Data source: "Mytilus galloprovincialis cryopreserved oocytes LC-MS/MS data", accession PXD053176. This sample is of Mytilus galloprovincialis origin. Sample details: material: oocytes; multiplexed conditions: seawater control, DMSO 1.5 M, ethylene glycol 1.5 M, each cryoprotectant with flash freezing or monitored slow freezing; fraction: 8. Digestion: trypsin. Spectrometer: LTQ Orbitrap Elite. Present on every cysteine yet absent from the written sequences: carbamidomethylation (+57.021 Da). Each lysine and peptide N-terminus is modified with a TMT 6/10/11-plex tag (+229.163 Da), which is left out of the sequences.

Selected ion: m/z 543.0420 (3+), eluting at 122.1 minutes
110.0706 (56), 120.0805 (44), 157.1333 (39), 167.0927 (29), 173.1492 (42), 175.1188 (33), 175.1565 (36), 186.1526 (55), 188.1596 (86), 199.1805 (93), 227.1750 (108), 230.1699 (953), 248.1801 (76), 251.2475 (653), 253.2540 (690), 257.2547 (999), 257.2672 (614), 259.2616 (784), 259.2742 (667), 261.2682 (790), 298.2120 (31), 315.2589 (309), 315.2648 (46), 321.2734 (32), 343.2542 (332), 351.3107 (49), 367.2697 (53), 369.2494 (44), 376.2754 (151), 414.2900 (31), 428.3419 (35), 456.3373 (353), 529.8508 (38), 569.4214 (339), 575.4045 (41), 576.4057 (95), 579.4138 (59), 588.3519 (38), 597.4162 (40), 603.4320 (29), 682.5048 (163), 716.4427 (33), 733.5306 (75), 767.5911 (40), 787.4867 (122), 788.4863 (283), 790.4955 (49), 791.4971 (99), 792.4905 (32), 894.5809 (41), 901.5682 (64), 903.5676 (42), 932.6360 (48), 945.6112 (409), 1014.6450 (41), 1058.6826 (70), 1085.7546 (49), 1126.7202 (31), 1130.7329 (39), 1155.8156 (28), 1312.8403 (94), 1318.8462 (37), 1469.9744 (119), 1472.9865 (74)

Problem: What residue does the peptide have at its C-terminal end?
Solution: Residue: lysine (K).

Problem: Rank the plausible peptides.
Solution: ILLLPDKK - 0.99

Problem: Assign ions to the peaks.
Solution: y1 +K 376.2754 | y2 +K 733.5306 | y2²⁺ 367.2697 | y4 +PD 945.6112 | y5²⁺ +L 529.8508 | b1 +I 343.2542 | b2 +L 456.3373 | b3 +L 569.4214 | b4 +L 682.5048 | b6 +PD 894.5809 | a1 315.2589 | a2 428.3419 | cleaved tag 230.1699

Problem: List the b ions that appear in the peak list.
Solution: b1, b2, b3, b4 and b6.